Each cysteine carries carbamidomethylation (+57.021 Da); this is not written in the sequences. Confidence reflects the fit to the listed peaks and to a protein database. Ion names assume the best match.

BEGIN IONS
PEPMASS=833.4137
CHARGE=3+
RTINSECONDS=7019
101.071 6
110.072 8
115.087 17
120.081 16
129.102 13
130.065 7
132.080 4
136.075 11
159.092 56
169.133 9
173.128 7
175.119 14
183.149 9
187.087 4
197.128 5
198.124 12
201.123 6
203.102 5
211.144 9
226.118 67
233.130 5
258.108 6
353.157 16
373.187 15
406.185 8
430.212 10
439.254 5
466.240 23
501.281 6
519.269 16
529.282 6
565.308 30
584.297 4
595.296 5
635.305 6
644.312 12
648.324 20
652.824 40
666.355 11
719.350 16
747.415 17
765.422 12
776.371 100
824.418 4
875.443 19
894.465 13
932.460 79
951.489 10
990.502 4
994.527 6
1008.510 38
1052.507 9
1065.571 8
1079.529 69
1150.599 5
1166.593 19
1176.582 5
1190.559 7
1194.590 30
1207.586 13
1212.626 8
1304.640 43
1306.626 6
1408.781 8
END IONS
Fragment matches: 175.119 y1 +R; 406.185 y3 +CA; 519.269 y4 +I; 719.350 y6 +AE; 776.371 y7 +G; 875.443 y8 +V; 932.460 y9 +G; 1079.529 y10 +F; 1207.586 y11 +Q; 1304.640 y12 +P; 652.824 y12++; 353.157 b3 +TNH; 466.240 b4 +L; 565.308 b5 +V; 666.355 b6 +T; 765.422 b7 +V; 894.465 b8 +E; 951.489 b9 +G; 1008.510 b10 +G; 1194.590 b11 +W; 1190.559 y11-NH3; 595.296 y11-H2O++; 644.312 y12-NH3++; 747.415 b7-H2O; 1176.582 b11-H2O; 1166.593 a11; 173.128 internal-VT-CO; 198.124 internal-PQ-CO; 201.123 internal-VT; 226.118 internal-PQ; 258.108 internal-GAE; 373.187 internal-PQF; 101.071 imm. Q; 110.072 imm. H; 120.081 imm. F; 159.092 imm. W
Match: TNHLVTVEGGWPQFGVGAEICAR
Confidence: confident, 99%
Modified residues: only the fixed ones
Chemical formula: C110H168N32O33S
Calculated mass: 2497.2172 Da
Backbone bonds with an ion: 18 of 22
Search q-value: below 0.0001
Protein: Pyruvate dehydrogenase E1 component subunit beta, mitochondrial (Pdhb, Q9D051)
Residues: 286-308
Observed mass: 2497.219 Da

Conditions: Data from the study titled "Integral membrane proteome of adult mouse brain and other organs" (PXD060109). The biological material was derived from Mus musculus. Sample details: genotype: wild type; material: skeletal muscle; extract: integral membrane fraction (carbonate-extracted); time: adult. Enzyme: trypsin.